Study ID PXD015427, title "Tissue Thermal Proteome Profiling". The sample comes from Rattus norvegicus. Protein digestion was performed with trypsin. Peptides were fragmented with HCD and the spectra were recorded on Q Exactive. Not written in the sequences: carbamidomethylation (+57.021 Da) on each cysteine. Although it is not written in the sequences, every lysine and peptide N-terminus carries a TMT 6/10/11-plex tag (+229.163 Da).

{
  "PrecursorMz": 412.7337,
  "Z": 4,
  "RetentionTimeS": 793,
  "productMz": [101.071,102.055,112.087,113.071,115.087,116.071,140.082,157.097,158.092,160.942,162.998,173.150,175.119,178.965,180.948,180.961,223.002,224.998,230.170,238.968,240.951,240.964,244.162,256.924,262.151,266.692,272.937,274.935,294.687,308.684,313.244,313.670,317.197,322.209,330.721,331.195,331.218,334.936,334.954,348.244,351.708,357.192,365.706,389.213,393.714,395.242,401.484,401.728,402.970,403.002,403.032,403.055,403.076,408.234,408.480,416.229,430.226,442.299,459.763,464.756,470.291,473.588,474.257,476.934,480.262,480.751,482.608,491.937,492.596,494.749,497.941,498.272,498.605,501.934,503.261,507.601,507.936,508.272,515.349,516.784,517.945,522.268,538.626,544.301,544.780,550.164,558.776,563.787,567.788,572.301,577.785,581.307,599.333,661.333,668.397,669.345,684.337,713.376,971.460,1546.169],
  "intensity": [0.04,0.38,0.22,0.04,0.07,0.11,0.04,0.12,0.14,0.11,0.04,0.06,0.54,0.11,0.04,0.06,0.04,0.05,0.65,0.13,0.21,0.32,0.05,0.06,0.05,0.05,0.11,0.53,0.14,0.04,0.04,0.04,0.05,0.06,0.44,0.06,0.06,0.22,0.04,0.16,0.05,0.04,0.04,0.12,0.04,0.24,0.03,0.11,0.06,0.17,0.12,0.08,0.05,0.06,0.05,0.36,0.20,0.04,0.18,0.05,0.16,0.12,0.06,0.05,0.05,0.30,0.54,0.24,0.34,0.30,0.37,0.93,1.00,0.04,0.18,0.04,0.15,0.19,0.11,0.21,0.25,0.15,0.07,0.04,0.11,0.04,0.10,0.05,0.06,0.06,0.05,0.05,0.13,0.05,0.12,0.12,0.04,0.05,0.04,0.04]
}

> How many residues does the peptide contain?
Peptide length = 9 residues.

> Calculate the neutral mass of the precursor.
Taking the proton mass 1.00728 off the m/z and then multiplying by 4 gives 1646.906 Da.

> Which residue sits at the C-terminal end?
Arginine, i.e. R.

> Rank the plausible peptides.
TRENEEQKR (prob. 0.99)

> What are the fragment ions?
175.119 -> y1 | 266.692 -> y2^2 | 330.721 -> y3^2 | 395.242 -> y4^2 | 459.763 -> y5^2 | 516.784 -> y6^2 | 581.307 -> y7^2 | 331.218 -> b1 | 244.162 -> b2^2 | 308.684 -> b3^2 | 365.706 -> b4^2 | 430.226 -> b5^2 | 494.749 -> b6^2 | 558.776 -> b7^2 | 491.937 -> b8^3 | 158.092 -> y1-NH3 | 515.349 -> y2-NH3 | 322.209 -> y3-NH3^2 | 508.272 -> y6-NH3^2 | 572.301 -> y7-H2O^2 | 470.291 -> b2-NH3 | 599.333 -> b3-NH3 | 713.376 -> b4-NH3 | 357.192 -> b4-NH3^2 | 971.460 -> b6-NH3 | 408.234 -> precursor-H2O^4 | 408.480 -> precursor-NH3^4 | 101.071 -> Q immonium | 102.055 -> E immonium | 112.087 -> R-NH3 immonium | 230.170 -> whole tag

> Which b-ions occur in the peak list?
b1, b2, b3, b4, b5, b6, b7 and b8.

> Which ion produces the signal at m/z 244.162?
At m/z 244.162: b2^2, corresponding to the first 2 residues (TR), charge 2+.

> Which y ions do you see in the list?
y1, y2, y3, y4, y5, y6 and y7.

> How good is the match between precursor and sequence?
The error is -3.0 ppm, given a calculated m/z of 412.7349.